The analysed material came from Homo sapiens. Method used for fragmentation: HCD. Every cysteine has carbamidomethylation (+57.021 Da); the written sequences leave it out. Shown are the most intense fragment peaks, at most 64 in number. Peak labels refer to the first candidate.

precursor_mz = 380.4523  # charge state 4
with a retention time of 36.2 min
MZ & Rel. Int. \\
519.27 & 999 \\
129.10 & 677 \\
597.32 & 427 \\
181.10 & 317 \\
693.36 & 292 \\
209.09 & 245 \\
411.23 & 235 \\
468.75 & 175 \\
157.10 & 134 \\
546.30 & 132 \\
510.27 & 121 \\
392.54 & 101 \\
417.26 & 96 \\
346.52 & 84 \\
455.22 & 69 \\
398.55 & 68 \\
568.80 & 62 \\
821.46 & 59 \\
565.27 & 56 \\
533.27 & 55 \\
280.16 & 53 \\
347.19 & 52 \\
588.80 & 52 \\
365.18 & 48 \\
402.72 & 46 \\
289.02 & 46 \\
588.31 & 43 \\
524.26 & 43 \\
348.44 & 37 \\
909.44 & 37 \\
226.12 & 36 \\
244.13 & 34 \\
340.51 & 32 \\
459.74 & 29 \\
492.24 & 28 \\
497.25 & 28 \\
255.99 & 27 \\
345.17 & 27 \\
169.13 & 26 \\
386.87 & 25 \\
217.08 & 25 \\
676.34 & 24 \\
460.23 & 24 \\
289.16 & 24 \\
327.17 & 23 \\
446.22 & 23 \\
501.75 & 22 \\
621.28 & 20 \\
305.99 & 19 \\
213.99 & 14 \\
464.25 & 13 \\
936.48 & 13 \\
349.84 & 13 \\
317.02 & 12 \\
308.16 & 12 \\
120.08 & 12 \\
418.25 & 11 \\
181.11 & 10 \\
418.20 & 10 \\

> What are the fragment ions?
120.08  imm. F
129.10  y1-H2O
157.10  internal-VG
209.09  b2-H2O
217.08  internal-TD
244.13  internal-DK
308.16  b3-H2O
327.17  internal-TDK-H2O
345.17  internal-TDK
346.52  y8+++
347.19  y5++
365.18  b4-H2O
398.55  y10+++
402.72  y6-NH3++
411.23  y6++
417.26  y3
459.74  y7-H2O++
460.23  y7-NH3++
464.25  b5-H2O
468.75  y7++
492.24  internal-TDKF
510.27  y8-H2O++
519.27  y8++
546.30  y4
568.80  y9++
588.31  y10-H2O++
588.80  y10-NH3++
597.32  y10++
676.34  y5-NH3
693.36  y5
821.46  y6
936.48  y7

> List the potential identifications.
{"EPVGVTDKFENRK": 0.99}

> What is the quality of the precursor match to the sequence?
The theoretical value, m/z 380.4532, yields a relative error of -2.4 ppm.

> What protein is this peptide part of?
Interleukin-37 (IL37, Q9NZH6), residues 185 to 197.